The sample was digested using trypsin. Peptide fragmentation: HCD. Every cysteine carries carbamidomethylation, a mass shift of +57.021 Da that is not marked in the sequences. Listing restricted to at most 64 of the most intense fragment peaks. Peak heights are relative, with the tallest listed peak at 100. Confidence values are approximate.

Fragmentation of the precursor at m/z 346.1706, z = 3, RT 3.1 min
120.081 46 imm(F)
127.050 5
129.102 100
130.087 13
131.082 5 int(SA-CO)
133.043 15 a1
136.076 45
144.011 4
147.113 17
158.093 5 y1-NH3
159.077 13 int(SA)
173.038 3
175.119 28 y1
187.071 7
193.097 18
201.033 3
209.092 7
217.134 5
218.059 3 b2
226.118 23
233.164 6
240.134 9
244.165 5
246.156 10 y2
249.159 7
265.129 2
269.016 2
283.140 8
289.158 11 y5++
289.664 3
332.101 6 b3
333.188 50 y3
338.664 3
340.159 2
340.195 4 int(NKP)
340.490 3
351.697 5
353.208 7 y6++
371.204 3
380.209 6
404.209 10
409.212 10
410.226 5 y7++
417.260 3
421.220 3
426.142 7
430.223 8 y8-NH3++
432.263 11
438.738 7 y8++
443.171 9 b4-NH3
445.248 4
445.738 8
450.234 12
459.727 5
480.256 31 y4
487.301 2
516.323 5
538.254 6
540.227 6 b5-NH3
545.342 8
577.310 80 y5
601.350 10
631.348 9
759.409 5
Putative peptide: CGNKPFSAR [almost certain]
Precursor mass error: -2.0 ppm
Matched intensity: 45%
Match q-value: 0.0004
Protein: Chymotrypsinogen B (AWC38_SpisGene18464, A0A2B4RLI6)
Organism: Stylophora pistillata
Neutral mass: 1035.490 Da
Peptide ends: one end was not made by the enzyme
Order not shown by the fragments: none